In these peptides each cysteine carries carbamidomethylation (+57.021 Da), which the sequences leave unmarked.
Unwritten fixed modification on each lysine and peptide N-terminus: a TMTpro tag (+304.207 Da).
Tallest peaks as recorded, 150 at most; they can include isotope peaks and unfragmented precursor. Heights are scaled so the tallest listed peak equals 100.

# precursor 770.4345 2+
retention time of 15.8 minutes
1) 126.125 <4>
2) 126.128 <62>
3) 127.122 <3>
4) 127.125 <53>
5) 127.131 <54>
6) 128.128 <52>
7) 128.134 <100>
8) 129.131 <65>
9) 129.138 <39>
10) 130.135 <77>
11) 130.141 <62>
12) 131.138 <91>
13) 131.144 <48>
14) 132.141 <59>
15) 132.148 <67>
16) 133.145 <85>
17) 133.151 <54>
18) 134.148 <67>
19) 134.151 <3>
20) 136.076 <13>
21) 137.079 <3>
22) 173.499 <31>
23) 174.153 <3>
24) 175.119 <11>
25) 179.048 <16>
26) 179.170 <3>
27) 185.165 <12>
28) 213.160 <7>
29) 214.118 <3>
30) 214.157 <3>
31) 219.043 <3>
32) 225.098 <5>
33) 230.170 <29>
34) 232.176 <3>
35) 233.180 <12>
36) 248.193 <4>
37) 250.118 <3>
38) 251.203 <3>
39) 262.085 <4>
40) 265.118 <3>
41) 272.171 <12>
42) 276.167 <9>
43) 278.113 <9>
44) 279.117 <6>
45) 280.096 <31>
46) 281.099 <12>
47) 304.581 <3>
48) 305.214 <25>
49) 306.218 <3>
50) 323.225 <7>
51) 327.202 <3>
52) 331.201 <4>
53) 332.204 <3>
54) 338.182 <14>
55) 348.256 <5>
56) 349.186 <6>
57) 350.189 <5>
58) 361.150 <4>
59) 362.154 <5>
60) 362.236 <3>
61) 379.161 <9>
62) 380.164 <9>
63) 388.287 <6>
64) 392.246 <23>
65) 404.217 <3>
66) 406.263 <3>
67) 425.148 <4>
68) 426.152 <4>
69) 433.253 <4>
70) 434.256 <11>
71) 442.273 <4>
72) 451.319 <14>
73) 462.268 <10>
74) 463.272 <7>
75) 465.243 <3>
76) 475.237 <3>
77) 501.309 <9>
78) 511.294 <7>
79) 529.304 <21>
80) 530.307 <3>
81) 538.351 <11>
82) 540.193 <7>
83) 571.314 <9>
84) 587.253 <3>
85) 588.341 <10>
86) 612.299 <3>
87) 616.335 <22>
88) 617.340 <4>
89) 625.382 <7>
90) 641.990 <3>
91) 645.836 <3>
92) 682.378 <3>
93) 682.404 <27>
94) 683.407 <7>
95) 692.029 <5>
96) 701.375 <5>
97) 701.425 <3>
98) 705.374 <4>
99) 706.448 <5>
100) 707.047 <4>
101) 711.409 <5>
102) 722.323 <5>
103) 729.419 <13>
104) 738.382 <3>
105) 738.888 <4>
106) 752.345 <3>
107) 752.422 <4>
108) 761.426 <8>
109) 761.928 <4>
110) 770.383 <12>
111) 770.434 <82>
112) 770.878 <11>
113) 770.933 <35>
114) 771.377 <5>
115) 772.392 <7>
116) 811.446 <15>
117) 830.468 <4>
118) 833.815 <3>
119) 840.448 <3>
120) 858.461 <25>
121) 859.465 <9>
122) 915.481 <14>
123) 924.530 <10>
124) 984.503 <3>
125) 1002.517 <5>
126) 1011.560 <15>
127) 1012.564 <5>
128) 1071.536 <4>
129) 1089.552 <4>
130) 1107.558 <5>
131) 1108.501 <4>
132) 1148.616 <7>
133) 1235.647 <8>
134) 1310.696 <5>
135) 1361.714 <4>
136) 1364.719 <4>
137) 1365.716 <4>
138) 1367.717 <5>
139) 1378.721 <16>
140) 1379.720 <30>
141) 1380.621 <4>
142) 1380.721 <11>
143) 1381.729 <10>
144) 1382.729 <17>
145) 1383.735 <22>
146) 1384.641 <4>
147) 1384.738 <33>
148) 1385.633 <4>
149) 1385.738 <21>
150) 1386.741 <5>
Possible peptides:
  SHSLEGSSK [confident, 99%]
Mods: only the fixed ones | Molecular formula: C53[13C]14H112N14[15N]4O22 | Theoretical neutral mass: 1538.8550 Da | Error: -0.3 ppm | Matched intensity: 68% | Protein: Disks large-associated protein 2 (Dlgap2, P97837) | Protein positions: 246-254 | Taxon: Rattus norvegicus | Observed mass: 1538.854 Da | Order not shown by the fragments: none
Ions assigned: reporter (126.125), reporter (126.128), reporter (127.122), reporter (127.125), reporter (127.131), reporter (128.128), reporter (128.134), reporter (129.131), reporter (129.138), reporter (130.135), reporter (130.141), reporter (131.138), reporter (131.144), reporter (132.141), reporter (132.148), reporter (133.145), reporter (133.151), reporter (134.148), reporter (134.151), cleaved tag (305.214), cleaved tag iso1 (306.218), internal-HSL (338.182), b1 (392.246), y1 (451.319), a2 (501.309), b2-18 (511.294), b2 (529.304), b2 iso1 (530.307), y2 (538.351), a3 (588.341), b3 (616.335), b3 iso1 (617.340), y3 (625.382), y4 (682.404), y4 iso1 (683.407), a4 (701.425), b4-18 (711.409), b4 (729.419), p-18^2 (761.426), p-18^2 iso1 (761.928), p^2 (770.434), p^2 iso1 (770.933), y5 (811.446), a5 (830.468), b5-18 (840.448), b5 (858.461), b5 iso1 (859.465), b6 (915.481), y6 (924.530), b7-18 (984.503), b7 (1002.517), y7 (1011.560), y7 iso1 (1012.564), b8-18 (1071.536), b8 (1089.552), y8 (1148.616)

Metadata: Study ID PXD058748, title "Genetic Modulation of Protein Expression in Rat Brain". In terms of species, the sample is from Rattus norvegicus. Sample details: material: whole brain. Digestion of the proteins employed trypsin. Instrument and fragmentation method: Orbitrap Fusion, HCD.